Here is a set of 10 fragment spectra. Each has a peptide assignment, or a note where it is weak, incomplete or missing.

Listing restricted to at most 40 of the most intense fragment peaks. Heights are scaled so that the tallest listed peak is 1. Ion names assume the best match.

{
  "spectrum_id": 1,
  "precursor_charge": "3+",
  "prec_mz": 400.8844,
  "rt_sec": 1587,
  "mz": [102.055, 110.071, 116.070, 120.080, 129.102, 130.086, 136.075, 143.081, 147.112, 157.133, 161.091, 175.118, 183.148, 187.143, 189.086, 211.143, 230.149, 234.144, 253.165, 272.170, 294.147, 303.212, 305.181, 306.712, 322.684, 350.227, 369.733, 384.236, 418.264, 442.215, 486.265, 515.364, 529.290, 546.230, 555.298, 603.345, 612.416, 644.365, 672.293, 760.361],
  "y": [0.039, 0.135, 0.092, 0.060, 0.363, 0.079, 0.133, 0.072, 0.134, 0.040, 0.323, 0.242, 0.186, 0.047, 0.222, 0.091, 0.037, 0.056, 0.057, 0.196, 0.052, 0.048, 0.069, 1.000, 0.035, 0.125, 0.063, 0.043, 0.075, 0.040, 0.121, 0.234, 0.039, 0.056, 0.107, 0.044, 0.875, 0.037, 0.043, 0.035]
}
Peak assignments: 147.112 (y1 +K); 294.147 (y2 +M(ox)); 546.230 (y4 +HD); 760.361 (y6 +TI); 129.102 (y1-H2O); 130.086 (y1-NH3); 230.149 (y2-CH4SO); 110.071 (imm H)
Likeliest peptide: KLAQTIHDM(ox)K
Probability correct: 90%

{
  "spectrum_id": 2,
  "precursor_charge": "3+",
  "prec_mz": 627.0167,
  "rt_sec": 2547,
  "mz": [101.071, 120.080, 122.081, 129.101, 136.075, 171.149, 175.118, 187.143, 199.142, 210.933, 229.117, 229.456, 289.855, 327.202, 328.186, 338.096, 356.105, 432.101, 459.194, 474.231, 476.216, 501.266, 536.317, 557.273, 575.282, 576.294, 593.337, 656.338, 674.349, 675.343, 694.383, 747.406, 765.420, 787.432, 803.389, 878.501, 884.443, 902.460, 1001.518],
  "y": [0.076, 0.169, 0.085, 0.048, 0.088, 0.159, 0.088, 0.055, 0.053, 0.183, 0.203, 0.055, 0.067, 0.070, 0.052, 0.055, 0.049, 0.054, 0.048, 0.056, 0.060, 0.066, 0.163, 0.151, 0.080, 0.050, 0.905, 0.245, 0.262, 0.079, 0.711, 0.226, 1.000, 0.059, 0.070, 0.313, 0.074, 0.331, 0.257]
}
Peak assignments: 175.118 (y1 +R); 536.317 (y4 +FTL); 593.337 (y5 +G); 694.383 (y6 +T); 765.420 (y7 +A); 878.501 (y8 +L); 199.142 (b2 +VV); 327.202 (b3 +Q); 474.231 (b4 +M(ox)); 575.282 (b5 +T); 674.349 (b6 +V); 787.432 (b7 +I); 902.460 (b8 +D); 1001.518 (b9 +V); 747.406 (y7-H2O); 557.273 (b5-H2O); 656.338 (b6-H2O); 884.443 (b8-H2O); 171.149 (a2); 229.117 (internal ID); 328.186 (internal VID); 476.216 (internal VQM(ox)T); 101.071 (imm Q); 120.080 (imm F)
Likeliest peptide: VVQM(ox)TVIDVLATGFTLR
Probability correct: 99%

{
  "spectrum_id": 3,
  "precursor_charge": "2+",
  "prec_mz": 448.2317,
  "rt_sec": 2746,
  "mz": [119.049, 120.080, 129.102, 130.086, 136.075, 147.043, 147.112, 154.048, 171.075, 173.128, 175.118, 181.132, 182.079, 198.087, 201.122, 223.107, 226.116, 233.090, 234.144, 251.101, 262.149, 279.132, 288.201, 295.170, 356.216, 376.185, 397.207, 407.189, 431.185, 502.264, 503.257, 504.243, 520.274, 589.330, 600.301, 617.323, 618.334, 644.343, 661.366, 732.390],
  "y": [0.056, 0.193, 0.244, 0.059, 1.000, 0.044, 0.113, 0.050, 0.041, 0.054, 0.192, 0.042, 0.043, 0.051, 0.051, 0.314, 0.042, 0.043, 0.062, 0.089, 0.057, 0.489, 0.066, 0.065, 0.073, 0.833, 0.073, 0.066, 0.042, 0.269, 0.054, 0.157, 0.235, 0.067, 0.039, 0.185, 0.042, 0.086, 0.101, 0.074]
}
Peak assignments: 182.079 (y1 +Y); 279.132 (y2 +P); 376.185 (y3 +P); 732.390 (y6 +DKL); 407.189 (b3 +YDK); 520.274 (b4 +L); 617.323 (b5 +P); 502.264 (b4-H2O); 600.301 (b5-NH3); 251.101 (a2); 589.330 (a5); 136.075 (imm Y)
Likeliest peptide: YDKLPPY
Probability correct: 99%

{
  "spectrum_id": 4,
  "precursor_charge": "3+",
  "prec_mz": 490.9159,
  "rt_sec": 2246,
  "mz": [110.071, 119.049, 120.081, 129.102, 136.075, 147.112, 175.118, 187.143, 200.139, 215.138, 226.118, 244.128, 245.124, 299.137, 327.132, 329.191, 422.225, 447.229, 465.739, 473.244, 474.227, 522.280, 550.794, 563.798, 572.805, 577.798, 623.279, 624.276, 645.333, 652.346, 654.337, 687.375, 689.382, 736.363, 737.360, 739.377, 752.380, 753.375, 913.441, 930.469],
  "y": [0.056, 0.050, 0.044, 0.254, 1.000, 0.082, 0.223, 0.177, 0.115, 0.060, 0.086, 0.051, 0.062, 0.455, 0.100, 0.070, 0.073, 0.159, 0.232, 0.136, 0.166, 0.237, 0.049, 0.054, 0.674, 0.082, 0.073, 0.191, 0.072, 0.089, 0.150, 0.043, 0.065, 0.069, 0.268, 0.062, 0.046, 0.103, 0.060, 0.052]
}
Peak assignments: 175.118 (y1 +R); 329.191 (y3 +PG); 422.225 (y8^2); 930.469 (y9 +S); 465.739 (y9^2); 522.280 (y10^2 +L); 572.805 (y11^2 +T); 654.337 (y12^2 +Y); 327.132 (b2 +YY); 652.346 (y6-NH3); 739.377 (y7-NH3); 913.441 (y9-NH3); 563.798 (y11-H2O^2); 645.333 (y12-H2O^2); 299.137 (a2); 187.143 (internal TL-CO); 215.138 (internal TL); 136.075 (imm Y)
Likeliest peptide: YYTLSSSPSRPGR
Probability correct: 99%

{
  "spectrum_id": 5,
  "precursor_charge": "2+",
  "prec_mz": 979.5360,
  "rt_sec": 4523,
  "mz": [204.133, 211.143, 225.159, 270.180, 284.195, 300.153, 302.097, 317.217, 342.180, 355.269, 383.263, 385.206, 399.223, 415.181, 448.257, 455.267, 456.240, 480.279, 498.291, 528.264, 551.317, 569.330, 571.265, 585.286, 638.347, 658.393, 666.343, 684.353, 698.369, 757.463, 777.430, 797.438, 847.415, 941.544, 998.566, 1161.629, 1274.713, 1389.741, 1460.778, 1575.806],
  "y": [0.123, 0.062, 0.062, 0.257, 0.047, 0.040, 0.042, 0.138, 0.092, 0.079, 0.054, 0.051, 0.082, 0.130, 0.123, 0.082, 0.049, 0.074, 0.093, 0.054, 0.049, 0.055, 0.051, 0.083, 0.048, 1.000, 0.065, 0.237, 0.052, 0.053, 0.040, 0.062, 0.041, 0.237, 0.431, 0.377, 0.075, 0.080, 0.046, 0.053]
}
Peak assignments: 204.133 (y2 +GK); 317.217 (y3 +L); 448.257 (y4 +M); 658.393 (y6 +PL); 757.463 (y7 +V); 941.544 (y9 +PS); 998.566 (y10 +G); 1161.629 (y11 +Y); 1274.713 (y12 +I); 1389.741 (y13 +D); 1460.778 (y14 +A); 1575.806 (y15 +D); 270.180 (b3 +VGL); 383.263 (b4 +L); 498.291 (b5 +D); 569.330 (b6 +A); 684.353 (b7 +D); 797.438 (b8 +I); 480.279 (b5-H2O); 551.317 (b6-H2O); 666.343 (b7-H2O); 355.269 (a4); 211.143 (internal PL); 284.195 (internal GLL); 300.153 (internal LDA); 302.097 (internal DAD); 399.223 (internal GLLD); 415.181 (internal LDAD); 455.267 (internal PLML)
Likeliest peptide: VGLLDADIYGPSVPLMLGK
Probability correct: 50%
Other candidates: VGLLDADIYGPSVPIMLGK 50%

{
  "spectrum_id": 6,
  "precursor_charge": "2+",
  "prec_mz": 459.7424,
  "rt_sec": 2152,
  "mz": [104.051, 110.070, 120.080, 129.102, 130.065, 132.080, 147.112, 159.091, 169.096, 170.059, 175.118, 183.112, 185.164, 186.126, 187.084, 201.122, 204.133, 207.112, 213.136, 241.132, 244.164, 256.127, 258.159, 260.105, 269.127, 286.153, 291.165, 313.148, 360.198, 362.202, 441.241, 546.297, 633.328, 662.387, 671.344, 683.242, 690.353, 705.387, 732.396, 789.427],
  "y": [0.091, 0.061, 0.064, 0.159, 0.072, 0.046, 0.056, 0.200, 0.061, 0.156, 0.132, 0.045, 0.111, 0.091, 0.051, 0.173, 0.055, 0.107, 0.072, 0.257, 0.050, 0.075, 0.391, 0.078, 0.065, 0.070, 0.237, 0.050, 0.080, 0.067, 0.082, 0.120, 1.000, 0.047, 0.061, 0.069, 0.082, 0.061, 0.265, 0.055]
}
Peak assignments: 175.118 (y1 +R); 360.198 (y3 +GQ); 546.297 (y5 +SV); 633.328 (y6 +S); 732.396 (y7 +V); 286.153 (b2 +WV); 258.159 (a2); 159.091 (imm W)
Likeliest peptide: WVSSVGQR
Probability correct: 99%

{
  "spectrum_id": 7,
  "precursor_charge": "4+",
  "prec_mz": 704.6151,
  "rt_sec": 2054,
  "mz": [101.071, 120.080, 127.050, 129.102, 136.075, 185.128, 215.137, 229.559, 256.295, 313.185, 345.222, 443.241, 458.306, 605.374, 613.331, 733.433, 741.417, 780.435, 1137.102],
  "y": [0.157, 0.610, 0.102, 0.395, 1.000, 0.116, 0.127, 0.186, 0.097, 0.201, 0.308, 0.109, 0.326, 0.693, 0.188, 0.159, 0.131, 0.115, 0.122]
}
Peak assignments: 345.222 (y3 +AVR); 458.306 (y4 +I); 605.374 (y5 +F); 733.433 (y6 +Q); 185.128 (b2 +LA); 313.185 (b3 +Q); 101.071 (imm Q); 120.080 (imm F); 136.075 (imm Y)
Likeliest peptide: LAQLAVEELNQQHNTTEYQFIAVR
Probability correct: 90%

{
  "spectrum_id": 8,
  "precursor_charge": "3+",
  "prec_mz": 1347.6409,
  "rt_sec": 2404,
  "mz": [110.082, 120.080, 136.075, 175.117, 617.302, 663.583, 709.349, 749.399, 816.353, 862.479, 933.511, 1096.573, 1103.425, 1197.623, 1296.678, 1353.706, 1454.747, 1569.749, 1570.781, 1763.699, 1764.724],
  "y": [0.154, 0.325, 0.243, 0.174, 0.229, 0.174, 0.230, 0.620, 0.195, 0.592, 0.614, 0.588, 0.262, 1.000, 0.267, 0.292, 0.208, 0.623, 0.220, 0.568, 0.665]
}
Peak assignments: 749.399 (y7); 862.479 (y8 +L); 933.511 (y9 +A); 1096.573 (y10 +Y); 1197.623 (y11 +T); 1296.678 (y12 +V); 1353.706 (y13 +G); 1454.747 (y14 +T); 816.353 (b7); 709.349 (internal PSYTFI); 120.080 (imm F); 136.075 (imm Y)
Likeliest peptide: GKEM(ox)QPEGGASNDDFIAPSYTFIDTGVTYALTDTATIK
Probability correct: 30%
Other candidates: GKEM(ox)QPEGGASNDDFIAPSYTFIDTGVTYALTDTATLK 30%

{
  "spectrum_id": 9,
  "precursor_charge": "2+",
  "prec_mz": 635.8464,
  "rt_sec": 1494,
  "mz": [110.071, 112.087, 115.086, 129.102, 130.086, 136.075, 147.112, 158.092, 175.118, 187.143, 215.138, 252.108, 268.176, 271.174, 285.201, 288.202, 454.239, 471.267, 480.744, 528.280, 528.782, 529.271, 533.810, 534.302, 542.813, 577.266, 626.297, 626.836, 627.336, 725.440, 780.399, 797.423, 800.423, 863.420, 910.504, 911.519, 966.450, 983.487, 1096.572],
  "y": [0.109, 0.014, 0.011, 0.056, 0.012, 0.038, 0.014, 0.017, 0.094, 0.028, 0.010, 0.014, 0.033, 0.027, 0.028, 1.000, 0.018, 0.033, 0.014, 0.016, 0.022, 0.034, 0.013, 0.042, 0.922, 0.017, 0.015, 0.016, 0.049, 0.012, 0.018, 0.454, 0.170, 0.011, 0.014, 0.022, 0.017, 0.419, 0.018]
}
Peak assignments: 175.118 (y1 +R); 288.202 (y2 +L); 800.423 (y7); 542.813 (y9^2 +KR); 471.267 (b4); 983.487 (b9); 1096.572 (b10 +L); 158.092 (y1-NH3); 271.174 (y2-NH3); 533.810 (y9-H2O^2); 534.302 (y9-NH3^2); 454.239 (b4-NH3); 626.836 (prec-H2O^2); 627.336 (prec-NH3^2); 285.201 (internal KR); 112.087 (imm R-NH3)
Likeliest peptide: ADKRPVNSDLR
Probability correct: 90%

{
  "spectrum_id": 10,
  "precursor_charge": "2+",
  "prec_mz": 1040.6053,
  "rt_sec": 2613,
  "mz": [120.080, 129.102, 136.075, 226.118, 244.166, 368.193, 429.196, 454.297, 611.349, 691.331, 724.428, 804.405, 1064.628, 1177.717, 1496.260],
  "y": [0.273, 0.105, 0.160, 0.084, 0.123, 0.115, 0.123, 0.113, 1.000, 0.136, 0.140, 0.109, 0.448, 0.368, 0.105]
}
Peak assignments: 244.166 (y2 +PK); 611.349 (y7); 724.428 (y8 +I); 1064.628 (y12); 1177.717 (y13 +I); 691.331 (b6); 804.405 (b7 +L); 129.102 (y1-H2O); 226.118 (internal PGA); 429.196 (internal LEAD); 136.075 (imm Y)
Likeliest peptide: YVLEADLVIGAVLIPGAAAPK
Probability correct: 90%

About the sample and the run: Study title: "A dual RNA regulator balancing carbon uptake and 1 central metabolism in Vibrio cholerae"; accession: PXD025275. The sample was obtained from Vibrio cholerae O1 biovar El Tor str. N16961. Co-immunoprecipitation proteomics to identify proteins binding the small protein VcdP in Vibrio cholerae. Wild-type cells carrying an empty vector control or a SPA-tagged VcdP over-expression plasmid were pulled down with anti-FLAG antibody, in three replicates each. Experimental condition: material: cell lysate immunoprecipitate; genotype: wild type with SPA-tagged vcdP over-expression plasmid; treatment: anti-FLAG pull-down; medium: LB; time: mid-log phase. Protease for the digest: trypsin. Acquired on Q Exactive Plus with HCD.